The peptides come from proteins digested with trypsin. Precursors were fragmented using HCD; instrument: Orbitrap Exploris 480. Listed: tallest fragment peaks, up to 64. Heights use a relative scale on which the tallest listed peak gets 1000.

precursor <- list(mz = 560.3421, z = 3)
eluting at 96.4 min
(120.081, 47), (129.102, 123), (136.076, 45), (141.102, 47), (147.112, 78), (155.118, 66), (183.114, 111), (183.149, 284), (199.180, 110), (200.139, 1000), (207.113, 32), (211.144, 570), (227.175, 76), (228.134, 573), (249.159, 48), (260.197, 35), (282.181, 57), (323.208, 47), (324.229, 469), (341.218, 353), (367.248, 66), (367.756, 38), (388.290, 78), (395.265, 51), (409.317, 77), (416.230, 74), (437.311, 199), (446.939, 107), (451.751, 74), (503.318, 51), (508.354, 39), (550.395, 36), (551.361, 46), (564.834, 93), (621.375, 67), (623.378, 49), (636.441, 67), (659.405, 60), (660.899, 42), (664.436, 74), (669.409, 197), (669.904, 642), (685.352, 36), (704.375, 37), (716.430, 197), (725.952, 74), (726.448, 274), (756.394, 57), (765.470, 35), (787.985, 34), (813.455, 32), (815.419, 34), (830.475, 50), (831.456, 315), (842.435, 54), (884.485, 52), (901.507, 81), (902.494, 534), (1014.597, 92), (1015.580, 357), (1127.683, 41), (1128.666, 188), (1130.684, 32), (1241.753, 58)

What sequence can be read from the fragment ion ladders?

At charge 3+, a precursor m/z of 560.3421 gives a neutral mass of 1678.004 Da.

y series read C-terminus first; origin at water plus a proton (19.018):
y1 147.112: +128.094 = K
y2 260.197: +113.085 = L/I
y3 388.290: +128.093 = K
y4 503.318: +115.028 = D
y(n) 659.405: +156.087 = perhaps R, or G + V (order unknown)
y(n) 716.430: +57.025 = G
y(n) 831.456: +115.026 = possibly D
y(n) 902.494: +71.038 = A
y(n) 1015.580: +113.086 = L/I
y(n) 1128.666: +113.086 = L/I
y(n) 1241.753: +113.087 = L/I
Remaining mass between the last y ion and MH+: 437.26 = an unread stretch

b series, N-terminal residue first, counted from a proton (1.007):
b2 228.134: +227.127 = perhaps A + R, or L/I + N, or Q + V (order unknown)
b3 341.218: +113.084 = L/I
b5 551.361: +210.143 = perhaps L/I + P (order unknown)
b6 664.436: +113.075 = L/I

Joining the ladders at b 341.218 and y 1241.753: 97.05 = P

Partial sequence: (227.127 Da)LPLLLA(115.026 Da)G(156.087 Da)DKLK. Each L may be isoleucine.

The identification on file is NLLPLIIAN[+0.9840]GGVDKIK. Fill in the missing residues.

Gap 227.127 -> NL (227.127)
Gap 115.026 -> N[+0.9840] (115.027)
Gap 156.087 -> GV (156.090)
Total: 1678.003 Da calculated, 1678.004 Da from the precursor.

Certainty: 99%
Fragment ions: [(129.10, "y1-H2O"), (147.11, "y1"), (183.15, "int. LP-CO"), (199.18, "int. LL-CO"), (200.14, "a2"), (211.14, "int. LP"), (227.18, "int. LL"), (228.13, "b2"), (260.20, "y2"), (323.21, "b3-H2O"), (324.23, "int. LLP"), (341.22, "b3"), (388.29, "y3"), (416.23, "y8^2"), (437.31, "int. LLPL"), (446.94, "y13^3"), (451.75, "y9^2"), (503.32, "y4"), (551.36, "b5"), (564.83, "y11^2"), (621.38, "y12^2"), (623.38, "int. PLIIAN[+0.9840]"), (636.44, "a6"), (659.41, "y6"), (660.90, "y13-H2O^2"), (664.44, "b6"), (669.90, "y13^2"), (716.43, "y7"), (726.45, "y14^2"), (813.46, "y8-H2O"), (831.46, "y8"), (884.49, "y9-H2O"), (902.49, "y9"), (1015.58, "y10"), (1128.67, "y11"), (1241.75, "y12")]